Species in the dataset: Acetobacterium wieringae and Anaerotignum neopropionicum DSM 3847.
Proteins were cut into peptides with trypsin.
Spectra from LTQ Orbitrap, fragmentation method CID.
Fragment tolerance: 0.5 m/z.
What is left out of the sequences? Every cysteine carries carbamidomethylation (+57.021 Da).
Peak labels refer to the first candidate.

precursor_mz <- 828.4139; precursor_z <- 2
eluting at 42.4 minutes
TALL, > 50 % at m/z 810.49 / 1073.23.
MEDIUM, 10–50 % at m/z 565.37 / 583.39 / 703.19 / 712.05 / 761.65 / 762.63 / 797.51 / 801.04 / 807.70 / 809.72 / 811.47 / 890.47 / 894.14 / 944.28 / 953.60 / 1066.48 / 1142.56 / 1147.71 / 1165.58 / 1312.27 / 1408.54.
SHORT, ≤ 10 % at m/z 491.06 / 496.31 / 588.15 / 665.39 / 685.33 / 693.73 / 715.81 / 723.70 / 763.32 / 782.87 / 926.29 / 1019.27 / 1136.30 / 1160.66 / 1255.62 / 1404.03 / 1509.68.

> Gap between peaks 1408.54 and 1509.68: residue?
A difference of 101.14 is observed; it matches threonine (T), residue mass 101.05.

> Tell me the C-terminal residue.
K, that is, lysine.

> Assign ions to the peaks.
491.06: b4
496.31: y4
583.39: y10 2+ or y5
685.33: b6-H2O
703.19: b6
712.05: y6
926.29: b8-H2O
944.28: b8
953.60: y8
1066.48: y9
1073.23: b9
1142.56: b10-H2O
1160.66: b10
1165.58: y10
1408.54: b12
1509.68: b13

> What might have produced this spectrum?
DDLFVIQLESTM(+15.99)TK (0.99)

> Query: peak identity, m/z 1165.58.
At m/z 1165.58 the ion is y10, which denotes the last 10 residues (VIQLESTMTK), charge 1+.

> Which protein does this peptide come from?
Copper amine oxidase-like N-terminal domain-containing protein (CLNEO_01590, A0A136WHZ4, Anaerotignum neopropionicum), residues 168 to 181.

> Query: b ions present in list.
b4, b6, b8, b9, b10, b12 and b13.